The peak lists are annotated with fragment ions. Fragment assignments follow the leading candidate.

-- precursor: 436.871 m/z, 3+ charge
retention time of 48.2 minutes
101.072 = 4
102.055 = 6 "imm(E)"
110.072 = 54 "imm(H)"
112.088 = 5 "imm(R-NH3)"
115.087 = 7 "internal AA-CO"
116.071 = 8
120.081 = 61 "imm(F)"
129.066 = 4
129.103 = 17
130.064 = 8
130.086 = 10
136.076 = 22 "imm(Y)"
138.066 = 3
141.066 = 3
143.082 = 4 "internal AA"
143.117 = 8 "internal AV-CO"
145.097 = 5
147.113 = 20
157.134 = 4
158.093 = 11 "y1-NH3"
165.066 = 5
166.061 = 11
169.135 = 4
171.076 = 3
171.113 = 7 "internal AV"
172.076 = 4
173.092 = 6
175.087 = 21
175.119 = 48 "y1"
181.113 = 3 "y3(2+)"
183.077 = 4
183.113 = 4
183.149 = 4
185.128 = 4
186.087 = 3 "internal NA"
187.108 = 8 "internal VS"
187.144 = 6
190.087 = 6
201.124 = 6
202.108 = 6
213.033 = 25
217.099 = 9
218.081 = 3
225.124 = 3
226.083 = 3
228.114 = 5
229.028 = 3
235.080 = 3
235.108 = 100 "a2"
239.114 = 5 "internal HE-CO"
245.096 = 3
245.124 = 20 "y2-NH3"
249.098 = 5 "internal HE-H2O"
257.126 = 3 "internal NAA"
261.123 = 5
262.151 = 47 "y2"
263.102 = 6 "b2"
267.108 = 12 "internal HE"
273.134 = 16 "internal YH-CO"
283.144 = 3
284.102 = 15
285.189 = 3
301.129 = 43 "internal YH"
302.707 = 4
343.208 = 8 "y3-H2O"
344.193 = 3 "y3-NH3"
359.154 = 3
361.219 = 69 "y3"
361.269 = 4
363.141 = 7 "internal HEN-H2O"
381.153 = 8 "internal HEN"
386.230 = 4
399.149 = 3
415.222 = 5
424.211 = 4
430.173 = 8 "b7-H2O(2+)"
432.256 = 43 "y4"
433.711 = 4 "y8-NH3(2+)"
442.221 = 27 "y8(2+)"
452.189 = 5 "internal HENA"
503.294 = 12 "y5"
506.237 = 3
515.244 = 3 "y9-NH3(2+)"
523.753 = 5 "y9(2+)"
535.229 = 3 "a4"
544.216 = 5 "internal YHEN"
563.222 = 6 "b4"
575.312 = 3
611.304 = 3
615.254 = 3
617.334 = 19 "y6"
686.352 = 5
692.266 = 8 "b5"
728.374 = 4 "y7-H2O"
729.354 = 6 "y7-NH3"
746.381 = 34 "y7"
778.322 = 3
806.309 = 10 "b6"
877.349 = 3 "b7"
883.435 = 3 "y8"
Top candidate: DFYHENAAVSR
P(correct): 99%
Modifications: none
Molecular formula: C57H81N17O19
Calculated monoisotopic mass: 1307.5895 Da
Intensity explained: 72%
Species: Caenorhabditis elegans

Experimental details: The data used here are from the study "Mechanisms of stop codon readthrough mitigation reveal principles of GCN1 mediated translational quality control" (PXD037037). The study covers Caenorhabditis elegans and Homo sapiens. Enzyme: trypsin. Instrument = Q Exactive HF; fragmentation = HCD.